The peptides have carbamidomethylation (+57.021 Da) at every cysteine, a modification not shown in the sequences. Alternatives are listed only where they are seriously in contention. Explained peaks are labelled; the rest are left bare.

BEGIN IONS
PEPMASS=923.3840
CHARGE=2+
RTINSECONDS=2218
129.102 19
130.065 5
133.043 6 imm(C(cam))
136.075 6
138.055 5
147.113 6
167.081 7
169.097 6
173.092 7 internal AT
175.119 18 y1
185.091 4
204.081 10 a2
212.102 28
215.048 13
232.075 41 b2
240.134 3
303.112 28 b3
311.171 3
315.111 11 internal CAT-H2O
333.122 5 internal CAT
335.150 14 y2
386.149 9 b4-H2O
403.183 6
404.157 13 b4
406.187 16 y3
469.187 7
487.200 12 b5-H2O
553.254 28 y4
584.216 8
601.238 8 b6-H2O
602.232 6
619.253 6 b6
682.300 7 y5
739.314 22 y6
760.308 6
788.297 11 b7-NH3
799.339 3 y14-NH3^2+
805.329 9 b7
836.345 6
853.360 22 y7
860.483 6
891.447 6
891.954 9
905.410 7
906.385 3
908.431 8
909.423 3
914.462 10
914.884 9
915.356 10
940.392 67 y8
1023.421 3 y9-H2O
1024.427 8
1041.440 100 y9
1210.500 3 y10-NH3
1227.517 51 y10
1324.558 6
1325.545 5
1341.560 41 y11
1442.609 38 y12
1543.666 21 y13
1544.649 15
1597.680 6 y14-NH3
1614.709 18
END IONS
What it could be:
  ACATTNWTSNGEFACR, 99%
Mods: only the fixed ones
Formula: C75H112N24O27S2
Precursor error: -1.9 ppm
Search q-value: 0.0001

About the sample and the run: Peptides were generated by digestion with trypsin.